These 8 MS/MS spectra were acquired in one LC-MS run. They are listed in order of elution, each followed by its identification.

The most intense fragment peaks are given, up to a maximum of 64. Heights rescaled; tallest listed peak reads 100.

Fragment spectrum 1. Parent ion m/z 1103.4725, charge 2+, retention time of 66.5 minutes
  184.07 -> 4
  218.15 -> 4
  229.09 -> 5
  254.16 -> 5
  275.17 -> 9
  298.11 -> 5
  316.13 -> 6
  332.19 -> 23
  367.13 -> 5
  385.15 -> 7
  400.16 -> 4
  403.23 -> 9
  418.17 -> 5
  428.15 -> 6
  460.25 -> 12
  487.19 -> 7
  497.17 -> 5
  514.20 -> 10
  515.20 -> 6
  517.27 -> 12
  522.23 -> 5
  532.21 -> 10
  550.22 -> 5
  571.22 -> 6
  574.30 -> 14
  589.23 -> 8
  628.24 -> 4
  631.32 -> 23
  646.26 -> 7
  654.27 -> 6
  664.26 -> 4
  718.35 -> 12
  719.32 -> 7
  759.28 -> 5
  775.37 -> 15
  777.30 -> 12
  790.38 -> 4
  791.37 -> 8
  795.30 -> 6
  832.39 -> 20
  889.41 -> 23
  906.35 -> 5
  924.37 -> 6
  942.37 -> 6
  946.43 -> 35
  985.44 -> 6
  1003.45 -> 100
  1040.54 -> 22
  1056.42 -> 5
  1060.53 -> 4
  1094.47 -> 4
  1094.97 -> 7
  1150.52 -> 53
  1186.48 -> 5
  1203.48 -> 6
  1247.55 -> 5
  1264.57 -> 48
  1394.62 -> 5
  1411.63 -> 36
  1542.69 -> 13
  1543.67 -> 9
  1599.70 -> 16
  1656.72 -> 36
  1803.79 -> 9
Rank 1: GGGGSSFGGMFNFGGGGGSGGGGAGGAK
Posterior probability: 99%
Alternatives: none close
Annotated peaks:
y2	218.15
y3	275.17
y4	332.19
y5	403.23
y6	460.25
y7	517.27
y8	574.30
y9	631.32
y10	718.35
y11	775.37
y12	832.39
y13	889.41
y14	946.43
y15	1003.45
y16	1150.52
y17	1264.57
y18	1411.63
y19	1542.69
y20	1599.70
y21	1656.72
y22	1803.79
b4	229.09
b5	316.13
b7	550.22
b9	664.26
b10	795.30
b11	942.37
b12	1056.42
b13	1203.48
y15-H2O	985.44
y17-NH3	1247.55
y18-NH3	1394.62
b5-H2O	298.11
b6-H2O	385.15
b7-H2O	532.21
b8-H2O	589.23
b9-H2O	646.26
b10-H2O	777.30
b11-H2O	924.37
a7	522.23
parent-H2O^2	1094.47
parent-H2O^2 M+1	1094.97

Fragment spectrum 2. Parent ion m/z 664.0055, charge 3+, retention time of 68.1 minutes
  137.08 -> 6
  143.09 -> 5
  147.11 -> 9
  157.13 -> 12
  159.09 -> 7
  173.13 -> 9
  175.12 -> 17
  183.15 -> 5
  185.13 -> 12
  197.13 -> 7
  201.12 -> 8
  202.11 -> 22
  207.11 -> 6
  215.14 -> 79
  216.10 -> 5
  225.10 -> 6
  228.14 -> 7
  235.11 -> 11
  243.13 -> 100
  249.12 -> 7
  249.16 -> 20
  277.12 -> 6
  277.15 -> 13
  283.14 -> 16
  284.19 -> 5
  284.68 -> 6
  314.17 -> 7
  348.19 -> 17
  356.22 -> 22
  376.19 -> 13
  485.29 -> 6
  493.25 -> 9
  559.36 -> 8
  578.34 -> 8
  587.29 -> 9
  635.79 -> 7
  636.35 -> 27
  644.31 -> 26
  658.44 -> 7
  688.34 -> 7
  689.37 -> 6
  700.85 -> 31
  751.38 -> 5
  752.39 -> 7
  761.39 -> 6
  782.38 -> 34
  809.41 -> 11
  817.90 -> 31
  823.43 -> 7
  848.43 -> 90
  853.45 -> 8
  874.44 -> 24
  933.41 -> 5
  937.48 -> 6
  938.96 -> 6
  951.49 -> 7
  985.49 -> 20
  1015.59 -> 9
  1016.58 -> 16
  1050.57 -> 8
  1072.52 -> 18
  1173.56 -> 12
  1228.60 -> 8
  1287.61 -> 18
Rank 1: LELAYINTSHPDFIGGSR
Posterior probability: 99%
Alternatives: none close
Annotated peaks:
y1	175.12
y4	376.19
y6	636.35
y7	751.38
y8	848.43
y9	985.49
y9^2	493.25
y10	1072.52
y11	1173.56
y11^2	587.29
y12	1287.61
y12^2	644.31
y13^2	700.85
y14^2	782.38
y15^2	817.90
y16^2	874.44
y17^2	938.96
b2	243.13
b3	356.22
y12-NH3^2	635.79
a2	215.14
internal LA-CO	157.13
internal LA	185.13
internal AY-CO	207.11
internal NT	216.10
internal SH	225.10
internal IN	228.14
internal AY	235.11
internal YI-CO	249.16
internal YI	277.15
internal ELA	314.17
internal LAY	348.19

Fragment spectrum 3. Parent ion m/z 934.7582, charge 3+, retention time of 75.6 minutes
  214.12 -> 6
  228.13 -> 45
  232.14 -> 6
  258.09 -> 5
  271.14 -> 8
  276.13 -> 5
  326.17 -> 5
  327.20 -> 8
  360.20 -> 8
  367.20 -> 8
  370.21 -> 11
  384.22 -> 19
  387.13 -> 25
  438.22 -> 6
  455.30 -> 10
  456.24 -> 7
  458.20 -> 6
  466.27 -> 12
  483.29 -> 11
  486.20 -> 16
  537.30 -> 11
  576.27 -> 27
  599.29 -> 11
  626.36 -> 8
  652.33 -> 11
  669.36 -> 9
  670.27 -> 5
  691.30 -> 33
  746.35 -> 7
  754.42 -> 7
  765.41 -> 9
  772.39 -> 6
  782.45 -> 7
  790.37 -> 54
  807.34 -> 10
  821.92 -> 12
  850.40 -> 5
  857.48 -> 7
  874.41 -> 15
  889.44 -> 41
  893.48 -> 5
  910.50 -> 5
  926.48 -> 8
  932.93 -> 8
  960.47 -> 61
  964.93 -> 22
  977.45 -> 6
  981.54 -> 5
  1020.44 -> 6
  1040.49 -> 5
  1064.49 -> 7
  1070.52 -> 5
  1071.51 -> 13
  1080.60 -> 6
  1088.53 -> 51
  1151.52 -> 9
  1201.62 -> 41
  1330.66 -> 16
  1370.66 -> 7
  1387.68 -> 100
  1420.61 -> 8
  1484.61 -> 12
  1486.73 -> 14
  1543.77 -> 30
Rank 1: C(cam)PEVLFQPSFIGM(ox)ESSGIHDC(cam)TFK
Posterior probability: 90%
Alternatives: none close
Annotated peaks:
y6	807.34
y8	977.45
y9	1064.49
y10	1151.52
y13	1484.61
y17^2	964.93
b2	258.09
b3	387.13
b4	486.20
b5	599.29
b6	746.35
b7	874.41
y13-CH4SO	1420.61
y17-CH4SO^2	932.93
y18-NH3^2	1020.44
b9-H2O	1040.49
a4	458.20
Another precursor seems to contribute: LNVGVGELQAVVDSEQGR [z=2] - b2 228.13, y2 232.14, b3 327.20, y3 360.20, b4 384.22, b5 483.29, y5 576.27, b7 669.36, y6 691.30, y7 790.37, y8 889.44, b9 910.50, y9 960.47, b10 981.54, b11 1080.60, y10 1088.53, y11 1201.62, y12 1330.66, y13 1387.68, y15 1543.77

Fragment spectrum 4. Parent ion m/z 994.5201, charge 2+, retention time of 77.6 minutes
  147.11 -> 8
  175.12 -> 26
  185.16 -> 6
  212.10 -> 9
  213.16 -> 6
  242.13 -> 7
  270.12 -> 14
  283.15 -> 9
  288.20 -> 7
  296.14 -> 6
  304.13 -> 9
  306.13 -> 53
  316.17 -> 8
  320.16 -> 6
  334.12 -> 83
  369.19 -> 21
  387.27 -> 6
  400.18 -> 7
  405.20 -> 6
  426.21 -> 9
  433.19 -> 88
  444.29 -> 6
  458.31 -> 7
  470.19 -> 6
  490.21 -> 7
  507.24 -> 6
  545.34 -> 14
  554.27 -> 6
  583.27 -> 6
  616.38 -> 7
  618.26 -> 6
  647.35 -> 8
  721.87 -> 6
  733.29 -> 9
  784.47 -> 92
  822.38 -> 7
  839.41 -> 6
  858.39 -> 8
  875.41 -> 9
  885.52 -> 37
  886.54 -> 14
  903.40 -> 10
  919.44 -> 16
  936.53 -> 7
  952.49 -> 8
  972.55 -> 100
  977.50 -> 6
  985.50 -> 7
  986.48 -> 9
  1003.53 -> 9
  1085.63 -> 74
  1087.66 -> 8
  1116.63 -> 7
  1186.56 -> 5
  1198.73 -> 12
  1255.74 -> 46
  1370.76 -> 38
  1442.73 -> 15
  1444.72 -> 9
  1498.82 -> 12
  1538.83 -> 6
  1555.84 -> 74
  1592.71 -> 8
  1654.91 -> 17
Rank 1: M(ox)WVGQDGLLSTPAASAVIR
Posterior probability: 99%
Alternatives: none close
Annotated peaks:
y1	175.12
y2	288.20
y3	387.27
y4	458.31
y5	545.34
y6	616.38
y8	784.47
y9	885.52
y10	972.55
y11	1085.63
y12	1198.73
y13	1255.74
y14	1370.76
y15	1498.82
y16	1555.84
y17	1654.91
b2	334.12
b3	433.19
b4	490.21
b5	618.26
b6	733.29
b8	903.40
y16-NH3	1538.83
b2-CH4SO	270.12
b3-CH4SO	369.19
b4-CH4SO	426.21
b9-CH4SO	952.49
b11-H2O	1186.56
a2	306.13
a3	405.20
a8	875.41
parent-H2O^2	985.50
internal VI-CO	185.16
internal VI	213.16
internal VGQD	400.18

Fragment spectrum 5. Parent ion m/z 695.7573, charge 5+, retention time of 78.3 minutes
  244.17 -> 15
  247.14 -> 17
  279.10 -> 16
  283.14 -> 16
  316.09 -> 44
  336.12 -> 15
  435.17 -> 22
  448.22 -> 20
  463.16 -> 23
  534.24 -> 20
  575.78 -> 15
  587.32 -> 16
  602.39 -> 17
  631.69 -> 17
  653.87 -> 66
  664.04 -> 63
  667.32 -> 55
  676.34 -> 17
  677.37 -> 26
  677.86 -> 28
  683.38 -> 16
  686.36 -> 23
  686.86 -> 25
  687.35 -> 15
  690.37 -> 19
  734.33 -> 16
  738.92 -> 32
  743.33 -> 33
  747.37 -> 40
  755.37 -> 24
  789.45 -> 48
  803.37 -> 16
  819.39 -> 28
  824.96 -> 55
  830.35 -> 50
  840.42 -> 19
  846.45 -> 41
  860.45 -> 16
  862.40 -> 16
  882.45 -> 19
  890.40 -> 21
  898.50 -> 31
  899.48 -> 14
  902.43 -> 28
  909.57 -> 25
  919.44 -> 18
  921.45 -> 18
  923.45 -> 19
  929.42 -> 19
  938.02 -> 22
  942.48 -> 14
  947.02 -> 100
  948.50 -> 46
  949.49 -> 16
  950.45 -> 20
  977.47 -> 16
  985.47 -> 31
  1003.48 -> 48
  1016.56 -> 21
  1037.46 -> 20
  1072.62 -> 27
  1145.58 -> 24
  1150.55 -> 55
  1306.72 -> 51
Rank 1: LSEGRPDFTFYDGPPFATGLPHYGHILAGTIK
Posterior probability: 90%
Alternatives: none close
Annotated peaks:
y6	602.39
y10	1072.62
y12	1306.72
y12^2	653.87
y14^2	738.92
y15^2	789.45
y16^2	824.96
y17^2	898.50
y18^2	947.02
y18^3	631.69
y19^3	664.04
b7	755.37
b8	902.43
b9	1003.48
b10	1150.55
b10^2	575.78
b13^2	743.33
y18-H2O^2	938.02
b9-H2O	985.47
b13-H2O^2	734.33
internal YD	279.10
internal YDG	336.12
internal PFATGL	587.32
Another precursor seems to contribute: SLGM(ox)SLDFHETKDGFELIADLPGM(ox)K [z=4] - y4 448.22, y6 676.34, y7 747.37, y8 860.45

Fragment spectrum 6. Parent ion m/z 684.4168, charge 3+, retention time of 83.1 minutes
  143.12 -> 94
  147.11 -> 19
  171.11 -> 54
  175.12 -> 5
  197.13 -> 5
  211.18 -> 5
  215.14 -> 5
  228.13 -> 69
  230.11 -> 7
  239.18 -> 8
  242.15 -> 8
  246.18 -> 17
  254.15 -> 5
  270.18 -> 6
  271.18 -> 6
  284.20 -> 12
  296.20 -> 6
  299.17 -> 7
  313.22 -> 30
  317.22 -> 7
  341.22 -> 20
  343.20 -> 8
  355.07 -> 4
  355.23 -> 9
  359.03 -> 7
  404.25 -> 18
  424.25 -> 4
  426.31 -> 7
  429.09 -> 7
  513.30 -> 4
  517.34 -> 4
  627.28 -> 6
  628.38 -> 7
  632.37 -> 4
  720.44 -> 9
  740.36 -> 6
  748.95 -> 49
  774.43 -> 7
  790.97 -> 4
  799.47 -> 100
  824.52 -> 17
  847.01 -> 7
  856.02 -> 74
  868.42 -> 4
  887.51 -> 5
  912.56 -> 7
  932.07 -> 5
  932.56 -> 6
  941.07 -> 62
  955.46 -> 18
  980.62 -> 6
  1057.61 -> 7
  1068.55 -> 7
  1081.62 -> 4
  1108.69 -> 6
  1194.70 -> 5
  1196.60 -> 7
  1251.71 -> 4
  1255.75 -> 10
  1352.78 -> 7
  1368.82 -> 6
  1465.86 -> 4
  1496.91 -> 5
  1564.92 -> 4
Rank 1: AVGLLTGALFQRPPLISAVK
Posterior probability: 99%
Alternatives: none close
Annotated peaks:
y1	147.11
y2	246.18
y3	317.22
y4	404.25
y5	517.34
y8	824.52
y9	980.62
y10	1108.69
y11	1255.75
y11^2	628.38
y12	1368.82
y13^2	720.44
y14^2	748.95
y15^2	799.47
y16^2	856.02
y17^2	912.56
y18^2	941.07
b2	171.11
b3	228.13
b4	341.22
y7-H2O^2	355.23
y15-NH3^2	790.97
y16-H2O^2	847.01
y18-H2O^2	932.07
y18-NH3^2	932.56
a2	143.12
a4	313.22
internal LT-H2O	197.13
internal LT	215.14
internal TGA	230.11
internal GAL	242.15
internal VGL	270.18
internal GLL	284.20
internal LTGA	343.20

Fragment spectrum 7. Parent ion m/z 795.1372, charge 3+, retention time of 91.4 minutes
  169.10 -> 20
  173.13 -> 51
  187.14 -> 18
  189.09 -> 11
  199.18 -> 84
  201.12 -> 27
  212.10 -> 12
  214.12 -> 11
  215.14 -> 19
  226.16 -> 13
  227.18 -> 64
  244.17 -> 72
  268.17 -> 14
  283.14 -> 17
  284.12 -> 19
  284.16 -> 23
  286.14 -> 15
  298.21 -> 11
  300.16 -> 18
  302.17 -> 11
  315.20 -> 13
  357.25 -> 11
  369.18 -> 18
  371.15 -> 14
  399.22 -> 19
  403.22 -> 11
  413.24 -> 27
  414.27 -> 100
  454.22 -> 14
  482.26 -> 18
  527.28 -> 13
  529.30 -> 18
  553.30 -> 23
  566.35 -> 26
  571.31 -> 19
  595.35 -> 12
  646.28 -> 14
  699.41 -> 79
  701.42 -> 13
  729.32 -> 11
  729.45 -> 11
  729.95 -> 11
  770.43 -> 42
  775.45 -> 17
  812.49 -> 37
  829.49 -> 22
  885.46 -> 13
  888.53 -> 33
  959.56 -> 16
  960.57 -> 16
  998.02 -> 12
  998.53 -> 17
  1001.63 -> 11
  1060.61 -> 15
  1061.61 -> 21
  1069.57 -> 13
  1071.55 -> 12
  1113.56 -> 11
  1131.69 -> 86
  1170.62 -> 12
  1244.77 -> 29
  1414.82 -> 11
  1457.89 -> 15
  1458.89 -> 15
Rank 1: LLADVTIAEGGVLPNIHSILLPK
Posterior probability: 90%
Alternatives: none close
Annotated peaks:
y2	244.17
y3	357.25
y10	1131.69
y10^2	566.35
y11	1244.77
y14	1457.89
y14^2	729.45
y16^2	829.49
b2	227.18
b3	298.21
b4	413.24
y2-H2O	226.16
b6-H2O	595.35
b21-H2O^2	1061.61
a2	199.18
internal GGV	214.12
internal ADV	286.14
internal LAD	300.16
y14 M+1	1458.89
Another precursor seems to contribute: TSLTSVSPGESFQTFLGIDPAVK [z=3] - b2 189.09, b3 302.17, b4 403.22, y4 414.27, y5 529.30, y7 699.41, y8 812.49, y9 959.56, y10 1060.61

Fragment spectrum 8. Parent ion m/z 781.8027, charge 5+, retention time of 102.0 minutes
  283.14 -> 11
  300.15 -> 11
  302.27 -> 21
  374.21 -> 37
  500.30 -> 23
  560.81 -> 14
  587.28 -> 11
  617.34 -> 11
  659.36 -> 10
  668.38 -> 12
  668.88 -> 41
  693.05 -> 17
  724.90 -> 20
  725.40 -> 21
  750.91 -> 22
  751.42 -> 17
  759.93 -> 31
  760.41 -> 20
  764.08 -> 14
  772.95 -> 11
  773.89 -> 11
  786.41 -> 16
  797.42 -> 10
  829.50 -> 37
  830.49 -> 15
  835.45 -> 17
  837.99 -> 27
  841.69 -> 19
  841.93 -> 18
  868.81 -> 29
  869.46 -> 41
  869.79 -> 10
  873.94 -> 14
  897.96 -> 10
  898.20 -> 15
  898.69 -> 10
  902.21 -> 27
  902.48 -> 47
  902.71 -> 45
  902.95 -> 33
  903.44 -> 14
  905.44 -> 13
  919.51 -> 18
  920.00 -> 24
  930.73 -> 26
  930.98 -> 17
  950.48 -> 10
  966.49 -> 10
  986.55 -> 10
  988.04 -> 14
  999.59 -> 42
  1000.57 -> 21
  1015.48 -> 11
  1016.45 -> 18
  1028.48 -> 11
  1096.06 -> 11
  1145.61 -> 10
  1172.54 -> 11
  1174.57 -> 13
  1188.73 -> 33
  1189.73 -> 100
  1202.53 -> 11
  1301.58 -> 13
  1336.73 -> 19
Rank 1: DAINEAMRDWVTNVVDTHYLIGSAIGPHPFPTIVR
Posterior probability: 90%
Alternatives: none close
Annotated peaks:
y7	829.50
y10^2	560.81
y10^3	374.21
y14^2	724.90
y16^2	837.99
y17^2	919.51
y18^2	988.04
y21^2	1145.61
y21^3	764.08
y24^3	868.81
b3	300.15
b9	1016.45
b10	1202.53
b11	1301.58
b20^2	1172.54
y14^2 M+1	725.40
y17^2 M+1	920.00

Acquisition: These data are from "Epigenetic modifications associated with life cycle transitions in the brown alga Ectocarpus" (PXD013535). Species of origin: Ectocarpus siliculosus. The sample: strain: Ec32; material: histones from isolated nuclei; extract: acid-extracted histones, SDS-PAGE gel band, protease digest. Protease for the digest: trypsin. The instrument in this experiment was Q Exactive HF-X; ions were fragmented by HCD.